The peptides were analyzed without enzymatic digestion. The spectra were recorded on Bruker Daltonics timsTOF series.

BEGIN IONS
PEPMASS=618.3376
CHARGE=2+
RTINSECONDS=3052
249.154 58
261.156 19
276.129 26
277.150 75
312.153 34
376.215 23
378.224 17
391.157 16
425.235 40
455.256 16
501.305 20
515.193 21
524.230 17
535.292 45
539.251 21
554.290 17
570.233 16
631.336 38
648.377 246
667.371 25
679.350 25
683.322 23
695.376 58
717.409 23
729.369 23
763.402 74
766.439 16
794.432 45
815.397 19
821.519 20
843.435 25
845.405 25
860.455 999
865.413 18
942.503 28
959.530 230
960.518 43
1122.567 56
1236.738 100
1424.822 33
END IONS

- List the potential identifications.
  IYVPDIRNVF (99%)

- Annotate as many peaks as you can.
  {"535.29": "y4", "648.38": "y5", "763.40": "y6", "860.46": "y7", "959.53": "y8", "1122.57": "y9", "277.15": "b2", "376.22": "b3", "631.34": "y5-NH3", "843.44": "y7-NH3", "942.50": "y8-NH3", "455.26": "b4-H2O", "249.15": "a2", "312.15": "int VPD", "425.24": "int VPDI", "695.38": "int PDIRNV", "960.52": "y8 M+1"}

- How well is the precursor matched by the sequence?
  Calculated m/z 618.3428 implies an error of -8.4 ppm.

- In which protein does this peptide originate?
  Solute carrier family 38 member 6 (SLC38A6, Q8IZM9), residues 386 to 395.

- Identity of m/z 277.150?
  The peak at m/z 277.150 is the ion b2, which here means the first 2 residues (IY), charge 1+.